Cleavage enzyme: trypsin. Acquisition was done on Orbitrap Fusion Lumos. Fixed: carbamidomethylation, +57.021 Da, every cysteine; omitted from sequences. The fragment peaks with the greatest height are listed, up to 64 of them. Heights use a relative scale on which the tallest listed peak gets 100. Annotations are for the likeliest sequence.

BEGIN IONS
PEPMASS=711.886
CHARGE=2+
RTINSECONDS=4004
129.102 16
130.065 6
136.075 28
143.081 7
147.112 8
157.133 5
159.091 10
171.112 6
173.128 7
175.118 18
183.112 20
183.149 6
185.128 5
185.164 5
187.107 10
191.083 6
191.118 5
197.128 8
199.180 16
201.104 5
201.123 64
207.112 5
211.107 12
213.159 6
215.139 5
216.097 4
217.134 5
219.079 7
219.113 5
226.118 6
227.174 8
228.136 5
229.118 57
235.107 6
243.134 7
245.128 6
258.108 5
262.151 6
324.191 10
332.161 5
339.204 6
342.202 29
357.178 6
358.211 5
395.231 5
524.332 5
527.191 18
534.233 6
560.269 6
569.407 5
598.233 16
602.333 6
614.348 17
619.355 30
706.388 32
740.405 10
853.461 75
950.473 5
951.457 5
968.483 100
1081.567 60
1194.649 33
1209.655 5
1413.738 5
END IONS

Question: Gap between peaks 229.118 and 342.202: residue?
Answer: Delta = 113.084; match: leucine or isoleucine (L/I) (residue mass 113.084).

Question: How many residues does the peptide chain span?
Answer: Residues: 12.

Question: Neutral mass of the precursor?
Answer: The m/z less the proton mass (1.00728), all multiplied by 2, is 1421.757 Da.

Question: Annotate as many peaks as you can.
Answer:
| m/z | ion |
|---|---|
| 175.12 | y1 |
| 185.16 | int(VL-CO) |
| 199.18 | int(LL-CO) |
| 201.12 | a2 |
| 207.11 | int(FS-CO) |
| 211.11 | b2-H2O |
| 213.16 | int(VL) |
| 217.13 | int(PF-CO) |
| 227.17 | int(LL) |
| 229.12 | b2 |
| 235.11 | int(FS) |
| 245.13 | int(PF) |
| 262.15 | y2 |
| 324.19 | b3-H2O |
| 332.16 | int(FSP) |
| 342.20 | b3 |
| 358.21 | y3-NH3 |
| 602.33 | y5-NH3 |
| 619.36 | y5 |
| 706.39 | y6 |
| 853.46 | y7 |
| 950.47 | y8-H2O |
| 951.46 | y8-NH3 |
| 968.48 | y8 |
| 1081.57 | y9 |
| 1194.65 | y10 |

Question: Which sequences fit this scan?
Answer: EVLLDFSPFLSR
Probability correct: 99%

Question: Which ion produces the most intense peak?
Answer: m/z 968.483: y8, the last 8 residues (DFSPFLSR), charge 1+.

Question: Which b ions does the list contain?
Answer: b2 and b3.

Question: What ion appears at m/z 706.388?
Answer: The ion at m/z 706.388 is y6, corresponding to the last 6 residues (SPFLSR), charge 1+.